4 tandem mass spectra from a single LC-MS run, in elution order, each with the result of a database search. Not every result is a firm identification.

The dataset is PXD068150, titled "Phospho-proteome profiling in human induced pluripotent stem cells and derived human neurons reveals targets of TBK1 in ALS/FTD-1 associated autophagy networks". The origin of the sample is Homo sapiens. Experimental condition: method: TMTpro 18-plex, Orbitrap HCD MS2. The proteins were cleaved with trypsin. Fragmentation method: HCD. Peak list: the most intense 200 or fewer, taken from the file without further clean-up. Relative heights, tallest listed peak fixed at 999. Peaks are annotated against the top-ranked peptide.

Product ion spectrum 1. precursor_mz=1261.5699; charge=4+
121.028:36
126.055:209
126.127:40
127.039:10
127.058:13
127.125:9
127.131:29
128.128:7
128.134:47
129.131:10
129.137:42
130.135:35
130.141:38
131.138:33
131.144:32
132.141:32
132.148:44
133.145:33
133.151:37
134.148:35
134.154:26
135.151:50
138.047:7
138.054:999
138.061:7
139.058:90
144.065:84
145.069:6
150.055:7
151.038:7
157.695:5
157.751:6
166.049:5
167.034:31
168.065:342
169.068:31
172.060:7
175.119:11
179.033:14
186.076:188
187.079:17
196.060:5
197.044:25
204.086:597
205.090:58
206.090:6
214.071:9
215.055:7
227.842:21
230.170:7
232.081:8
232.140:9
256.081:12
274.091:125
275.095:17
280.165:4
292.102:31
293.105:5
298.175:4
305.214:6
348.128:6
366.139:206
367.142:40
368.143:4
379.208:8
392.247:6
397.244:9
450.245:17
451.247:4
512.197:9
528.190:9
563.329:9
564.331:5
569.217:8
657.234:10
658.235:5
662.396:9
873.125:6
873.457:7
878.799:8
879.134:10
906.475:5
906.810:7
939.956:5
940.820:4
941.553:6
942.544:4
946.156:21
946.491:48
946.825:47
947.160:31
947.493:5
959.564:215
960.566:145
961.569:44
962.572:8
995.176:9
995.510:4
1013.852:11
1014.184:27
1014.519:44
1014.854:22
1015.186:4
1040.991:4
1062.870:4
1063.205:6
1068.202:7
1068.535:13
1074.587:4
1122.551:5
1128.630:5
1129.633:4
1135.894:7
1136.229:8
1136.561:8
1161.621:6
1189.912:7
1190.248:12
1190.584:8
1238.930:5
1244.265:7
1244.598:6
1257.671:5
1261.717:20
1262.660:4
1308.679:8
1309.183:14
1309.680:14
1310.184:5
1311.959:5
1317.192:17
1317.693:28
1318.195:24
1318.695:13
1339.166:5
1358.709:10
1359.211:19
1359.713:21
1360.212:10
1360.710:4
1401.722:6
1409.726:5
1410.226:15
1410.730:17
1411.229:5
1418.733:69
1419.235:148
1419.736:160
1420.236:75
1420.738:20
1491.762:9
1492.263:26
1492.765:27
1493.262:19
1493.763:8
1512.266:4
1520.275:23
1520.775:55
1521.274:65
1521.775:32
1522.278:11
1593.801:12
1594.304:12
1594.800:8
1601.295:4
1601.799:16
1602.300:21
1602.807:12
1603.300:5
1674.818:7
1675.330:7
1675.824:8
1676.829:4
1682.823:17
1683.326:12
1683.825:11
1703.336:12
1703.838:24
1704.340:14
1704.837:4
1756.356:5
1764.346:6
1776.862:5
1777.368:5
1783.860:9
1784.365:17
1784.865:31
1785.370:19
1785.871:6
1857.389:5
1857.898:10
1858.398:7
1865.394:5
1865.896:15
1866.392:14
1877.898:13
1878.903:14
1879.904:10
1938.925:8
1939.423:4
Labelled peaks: nothing assigned
Possible identities: not identified

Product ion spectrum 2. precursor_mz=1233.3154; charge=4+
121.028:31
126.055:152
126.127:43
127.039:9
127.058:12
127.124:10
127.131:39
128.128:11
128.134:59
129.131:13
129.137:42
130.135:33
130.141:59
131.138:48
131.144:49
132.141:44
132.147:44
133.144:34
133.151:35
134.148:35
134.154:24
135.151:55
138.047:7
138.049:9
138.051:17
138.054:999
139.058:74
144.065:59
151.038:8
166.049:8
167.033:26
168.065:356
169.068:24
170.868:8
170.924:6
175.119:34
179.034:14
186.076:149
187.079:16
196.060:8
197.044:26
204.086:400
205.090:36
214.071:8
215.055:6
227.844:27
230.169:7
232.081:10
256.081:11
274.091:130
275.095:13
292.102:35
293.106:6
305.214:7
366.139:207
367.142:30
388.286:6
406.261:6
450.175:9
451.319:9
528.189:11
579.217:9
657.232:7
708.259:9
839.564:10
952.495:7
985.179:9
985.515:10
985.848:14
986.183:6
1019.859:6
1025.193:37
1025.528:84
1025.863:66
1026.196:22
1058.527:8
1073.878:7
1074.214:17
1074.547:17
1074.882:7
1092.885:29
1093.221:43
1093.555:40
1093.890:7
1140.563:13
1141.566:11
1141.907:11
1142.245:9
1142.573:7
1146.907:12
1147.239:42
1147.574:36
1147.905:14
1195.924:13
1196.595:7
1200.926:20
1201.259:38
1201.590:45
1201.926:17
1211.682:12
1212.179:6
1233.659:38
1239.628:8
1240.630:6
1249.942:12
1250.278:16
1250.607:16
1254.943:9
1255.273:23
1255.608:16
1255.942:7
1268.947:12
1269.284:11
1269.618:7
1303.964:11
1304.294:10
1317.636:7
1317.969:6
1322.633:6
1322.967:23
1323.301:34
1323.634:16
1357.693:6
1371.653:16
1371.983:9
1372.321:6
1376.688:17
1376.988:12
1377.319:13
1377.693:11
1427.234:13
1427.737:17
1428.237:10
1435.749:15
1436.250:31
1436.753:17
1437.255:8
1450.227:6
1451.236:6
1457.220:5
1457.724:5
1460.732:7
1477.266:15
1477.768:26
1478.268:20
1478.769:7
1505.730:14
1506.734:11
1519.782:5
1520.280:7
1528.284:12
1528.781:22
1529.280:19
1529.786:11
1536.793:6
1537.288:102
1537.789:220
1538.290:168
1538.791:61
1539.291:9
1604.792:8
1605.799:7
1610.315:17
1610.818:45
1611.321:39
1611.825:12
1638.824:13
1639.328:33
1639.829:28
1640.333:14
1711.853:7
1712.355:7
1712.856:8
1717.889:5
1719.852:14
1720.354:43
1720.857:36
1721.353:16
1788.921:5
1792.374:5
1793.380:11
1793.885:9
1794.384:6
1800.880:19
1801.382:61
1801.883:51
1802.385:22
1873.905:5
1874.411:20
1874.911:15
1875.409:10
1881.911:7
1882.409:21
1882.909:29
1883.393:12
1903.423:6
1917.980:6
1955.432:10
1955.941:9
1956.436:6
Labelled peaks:
175.119: y1 +R
1140.563: y6
1376.688: y8 +HV
1505.730: y9 +E
138.054: oxonium HexNAc fragment
144.065: oxonium HexNAc fragment
168.065: oxonium HexNAc-2H2O
186.076: oxonium HexNAc-H2O
204.086: oxonium HexNAc
274.091: oxonium NeuAc-H2O
292.102: oxonium NeuAc
366.139: oxonium HexHexNAc
528.189: oxonium Hex2HexNAc
1025.193: Y1(3+)
1092.885: Y2(3+)
1146.907: Y3(3+)
1200.926: Y4(3+)
1435.749: Y0(2+)
1537.288: Y1(2+)
1610.315: Y1+Fuc(2+)
1638.824: Y2(2+)
1719.852: Y3(2+)
1800.880: Y4(2+)
305.214: whole tag
126.127: tag reporter
127.124: tag reporter
127.131: tag reporter
128.128: tag reporter
128.134: tag reporter
129.131: tag reporter
129.137: tag reporter
130.135: tag reporter
130.141: tag reporter
131.138: tag reporter
131.144: tag reporter
132.141: tag reporter
132.147: tag reporter
133.144: tag reporter
133.151: tag reporter
134.148: tag reporter
134.154: tag reporter
135.151: tag reporter
139.058: oxonium HexNAc fragment 13C
169.068: oxonium HexNAc-2H2O 13C
187.079: oxonium HexNAc-H2O 13C
205.090: oxonium HexNAc 13C
275.095: oxonium NeuAc-H2O 13C
293.106: oxonium NeuAc 13C
367.142: oxonium HexHexNAc 13C
1025.528: Y1(3+) 13C
1025.863: Y1(3+) 13C2
1026.196: Y1(3+) 13C3
1093.221: Y2(3+) 13C
1093.555: Y2(3+) 13C2
1093.890: Y2(3+) 13C3
1141.566: y6 13C
1142.573: y6 13C2
1147.239: Y3(3+) 13C
1147.574: Y3(3+) 13C2
1147.905: Y3(3+) 13C3
1201.259: Y4(3+) 13C
1201.590: Y4(3+) 13C2
1201.926: Y4(3+) 13C3
1377.693: y8 13C
1436.250: Y0(2+) 13C
1436.753: Y0(2+) 13C2
1437.255: Y0(2+) 13C3
1506.734: y9 13C
1537.789: Y1(2+) 13C
1538.290: Y1(2+) 13C2
1538.791: Y1(2+) 13C3
1610.818: Y1+Fuc(2+) 13C
1611.321: Y1+Fuc(2+) 13C2
1611.825: Y1+Fuc(2+) 13C3
1639.328: Y2(2+) 13C
1639.829: Y2(2+) 13C2
1640.333: Y2(2+) 13C3
1720.354: Y3(2+) 13C
1720.857: Y3(2+) 13C2
1721.353: Y3(2+) 13C3
1801.382: Y4(2+) 13C
1801.883: Y4(2+) 13C2
1802.385: Y4(2+) 13C3
Possible identities:
1. [+304.2071]-TN[+2059.7349]STFVQALVEHVK[+304.2071]EEC[+57.0215]DR, 90%

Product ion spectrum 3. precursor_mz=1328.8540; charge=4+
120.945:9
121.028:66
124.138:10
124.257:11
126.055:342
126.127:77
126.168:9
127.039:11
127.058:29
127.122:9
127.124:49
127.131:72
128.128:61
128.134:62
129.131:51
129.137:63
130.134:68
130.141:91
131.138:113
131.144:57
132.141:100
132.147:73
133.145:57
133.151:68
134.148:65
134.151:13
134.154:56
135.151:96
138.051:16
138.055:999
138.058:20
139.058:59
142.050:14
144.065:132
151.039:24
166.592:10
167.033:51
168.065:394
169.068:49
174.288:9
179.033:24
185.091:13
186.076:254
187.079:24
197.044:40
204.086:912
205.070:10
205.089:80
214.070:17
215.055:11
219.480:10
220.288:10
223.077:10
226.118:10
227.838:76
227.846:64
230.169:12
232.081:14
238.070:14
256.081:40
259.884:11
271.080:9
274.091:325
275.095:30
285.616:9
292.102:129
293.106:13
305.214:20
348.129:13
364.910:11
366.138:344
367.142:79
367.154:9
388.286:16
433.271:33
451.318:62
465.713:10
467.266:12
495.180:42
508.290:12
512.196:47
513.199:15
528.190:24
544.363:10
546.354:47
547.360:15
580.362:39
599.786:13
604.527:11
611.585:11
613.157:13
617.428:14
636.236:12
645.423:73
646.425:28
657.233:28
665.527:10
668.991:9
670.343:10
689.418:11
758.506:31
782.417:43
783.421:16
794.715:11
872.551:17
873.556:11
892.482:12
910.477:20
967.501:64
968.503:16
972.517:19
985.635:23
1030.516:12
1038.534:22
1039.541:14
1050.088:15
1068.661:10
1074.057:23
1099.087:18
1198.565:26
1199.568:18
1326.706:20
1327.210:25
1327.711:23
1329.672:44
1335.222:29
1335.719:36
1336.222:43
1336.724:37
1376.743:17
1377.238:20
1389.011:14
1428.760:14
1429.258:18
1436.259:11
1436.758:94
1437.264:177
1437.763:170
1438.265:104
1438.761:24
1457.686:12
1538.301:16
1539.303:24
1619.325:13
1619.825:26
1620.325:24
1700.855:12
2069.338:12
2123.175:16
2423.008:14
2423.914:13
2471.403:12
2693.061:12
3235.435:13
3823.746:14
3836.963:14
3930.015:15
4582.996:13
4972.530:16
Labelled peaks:
451.318: y1 +K[+304.2071]
580.362: y2 +E
782.417: y4 +SD
910.477: y6 +GA
967.501: y7 +G
1038.534: y8 +A
1198.565: y9 +C[+57.0215]
599.786: y9(2+)
433.271: b1 +[+304.2071]-Q
546.354: b2 +L
645.423: b3 +V
758.506: b4 +L
872.551: b5 +N
985.635: b6 +L
1068.661: b7-H2O
617.428: a3
138.055: oxonium HexNAc fragment
144.065: oxonium HexNAc fragment
168.065: oxonium HexNAc-2H2O
186.076: oxonium HexNAc-H2O
204.086: oxonium HexNAc
274.091: oxonium NeuAc-H2O
292.102: oxonium NeuAc
366.138: oxonium HexHexNAc
512.196: oxonium HexHexNAcFuc
528.190: oxonium Hex2HexNAc
657.233: oxonium HexHexNAcNeuAc
1335.222: Y0(2+)
1436.758: Y1(2+)
1538.301: Y2(2+)
1619.325: Y3(2+)
305.214: whole tag
126.127: tag reporter
127.122: tag reporter
127.124: tag reporter
127.131: tag reporter
128.128: tag reporter
128.134: tag reporter
129.131: tag reporter
129.137: tag reporter
130.134: tag reporter
130.141: tag reporter
131.138: tag reporter
131.144: tag reporter
132.141: tag reporter
132.147: tag reporter
133.145: tag reporter
133.151: tag reporter
134.148: tag reporter
134.151: tag reporter
134.154: tag reporter
135.151: tag reporter
139.058: oxonium HexNAc fragment 13C
169.068: oxonium HexNAc-2H2O 13C
187.079: oxonium HexNAc-H2O 13C
205.089: oxonium HexNAc 13C
275.095: oxonium NeuAc-H2O 13C
293.106: oxonium NeuAc 13C
367.142: oxonium HexHexNAc 13C
513.199: oxonium HexHexNAcFuc 13C
547.360: b2 13C
646.425: b3 13C
783.421: y4 13C
873.556: b5 13C
968.503: y7 13C
1039.541: y8 13C
1199.568: y9 13C
1335.719: Y0(2+) 13C
1336.222: Y0(2+) 13C2
1336.724: Y0(2+) 13C3
1437.264: Y1(2+) 13C
1437.763: Y1(2+) 13C2
1438.265: Y1(2+) 13C3
1619.825: Y3(2+) 13C
1620.325: Y3(2+) 13C2
Possible identities:
1. [+304.2071]-QLVLN[+2641.9258]LTGNTLC[+57.0215]AGGASDEK[+304.2071] isolated at M+1, 90%

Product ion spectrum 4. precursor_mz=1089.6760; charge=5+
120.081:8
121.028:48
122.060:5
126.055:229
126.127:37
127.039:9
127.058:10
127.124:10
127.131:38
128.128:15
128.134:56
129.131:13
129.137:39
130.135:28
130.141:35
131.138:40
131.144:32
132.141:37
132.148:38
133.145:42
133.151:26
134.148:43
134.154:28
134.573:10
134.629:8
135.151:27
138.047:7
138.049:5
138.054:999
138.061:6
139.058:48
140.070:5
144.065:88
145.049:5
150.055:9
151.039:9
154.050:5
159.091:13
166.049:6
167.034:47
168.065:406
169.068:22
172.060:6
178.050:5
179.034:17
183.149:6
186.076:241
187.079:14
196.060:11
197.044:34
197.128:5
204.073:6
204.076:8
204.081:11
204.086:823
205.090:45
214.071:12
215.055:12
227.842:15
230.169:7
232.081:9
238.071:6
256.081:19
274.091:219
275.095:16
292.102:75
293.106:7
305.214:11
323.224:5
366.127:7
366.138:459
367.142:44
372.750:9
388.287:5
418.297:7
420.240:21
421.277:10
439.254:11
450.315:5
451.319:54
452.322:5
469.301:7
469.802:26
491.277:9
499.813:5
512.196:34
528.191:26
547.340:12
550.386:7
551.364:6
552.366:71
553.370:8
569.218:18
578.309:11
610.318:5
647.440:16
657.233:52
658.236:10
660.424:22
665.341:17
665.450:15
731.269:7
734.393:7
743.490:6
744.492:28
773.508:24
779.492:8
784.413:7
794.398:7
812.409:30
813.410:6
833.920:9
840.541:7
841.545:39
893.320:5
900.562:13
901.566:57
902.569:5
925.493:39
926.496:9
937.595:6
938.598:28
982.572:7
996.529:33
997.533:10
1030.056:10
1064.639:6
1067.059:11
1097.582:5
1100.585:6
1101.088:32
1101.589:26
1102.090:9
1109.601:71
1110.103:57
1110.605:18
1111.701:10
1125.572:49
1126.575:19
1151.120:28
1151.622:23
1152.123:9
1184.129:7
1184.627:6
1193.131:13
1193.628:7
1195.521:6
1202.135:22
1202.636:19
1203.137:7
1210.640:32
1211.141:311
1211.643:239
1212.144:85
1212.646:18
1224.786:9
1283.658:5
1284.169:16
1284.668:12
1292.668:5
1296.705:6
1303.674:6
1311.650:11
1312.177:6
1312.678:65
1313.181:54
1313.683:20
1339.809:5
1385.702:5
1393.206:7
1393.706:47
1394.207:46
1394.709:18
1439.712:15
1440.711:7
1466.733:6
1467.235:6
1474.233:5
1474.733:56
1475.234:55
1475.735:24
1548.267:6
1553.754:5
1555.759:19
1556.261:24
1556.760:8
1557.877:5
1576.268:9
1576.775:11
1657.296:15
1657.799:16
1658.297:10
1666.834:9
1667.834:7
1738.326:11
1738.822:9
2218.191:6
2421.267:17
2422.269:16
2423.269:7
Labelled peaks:
451.319: y1 +K[+304.2071]
552.366: y2 +T
665.450: y3 +I
420.240: b1 +[+304.2071]-D
578.309: b3 +AS
665.341: b4 +S
812.409: b5 +F
925.493: b6 +L
996.529: b7 +A
1125.572: b8 +E
1311.650: b9 +W
1439.712: b10 +Q
647.440: y3-H2O
784.413: a5
1097.582: a8
1283.658: a9
138.054: oxonium HexNAc fragment
144.065: oxonium HexNAc fragment
168.065: oxonium HexNAc-2H2O
186.076: oxonium HexNAc-H2O
204.086: oxonium HexNAc
274.091: oxonium NeuAc-H2O
292.102: oxonium NeuAc
366.138: oxonium HexHexNAc
528.191: oxonium Hex2HexNAc
657.233: oxonium HexHexNAcNeuAc
1109.601: Y0(2+)
1211.141: Y1(2+)
1312.678: Y2(2+)
1393.706: Y3(2+)
1474.733: Y4(2+)
1555.759: Y5(2+)
2421.267: Y1
159.091: immonium W
305.214: whole tag
126.127: tag reporter
127.124: tag reporter
127.131: tag reporter
128.128: tag reporter
128.134: tag reporter
129.131: tag reporter
129.137: tag reporter
130.135: tag reporter
130.141: tag reporter
131.138: tag reporter
131.144: tag reporter
132.141: tag reporter
132.148: tag reporter
133.145: tag reporter
133.151: tag reporter
134.148: tag reporter
134.154: tag reporter
135.151: tag reporter
139.058: oxonium HexNAc fragment 13C
169.068: oxonium HexNAc-2H2O 13C
187.079: oxonium HexNAc-H2O 13C
205.090: oxonium HexNAc 13C
275.095: oxonium NeuAc-H2O 13C
293.106: oxonium NeuAc 13C
367.142: oxonium HexHexNAc 13C
452.322: y1 13C
553.370: y2 13C
658.236: oxonium HexHexNAcNeuAc 13C
813.410: b5 13C
926.496: b6 13C
997.533: b7 13C
1110.103: Y0(2+) 13C
1110.605: Y0(2+) 13C2
1126.575: b8 13C
1211.643: Y1(2+) 13C
1212.144: Y1(2+) 13C2
1212.646: Y1(2+) 13C3
1313.181: Y2(2+) 13C
1313.683: Y2(2+) 13C2
1394.207: Y3(2+) 13C
1394.709: Y3(2+) 13C2
1440.711: b10 13C
1475.234: Y4(2+) 13C
1475.735: Y4(2+) 13C2
1556.261: Y5(2+) 13C
1556.760: Y5(2+) 13C2
2422.269: Y1 13C
2423.269: Y1 13C2
Possible identities:
1. [+304.2071]-DASSFLAEWQNITK[+304.2071] plus an N-glycan near 3226 Da; its composition is open, 90%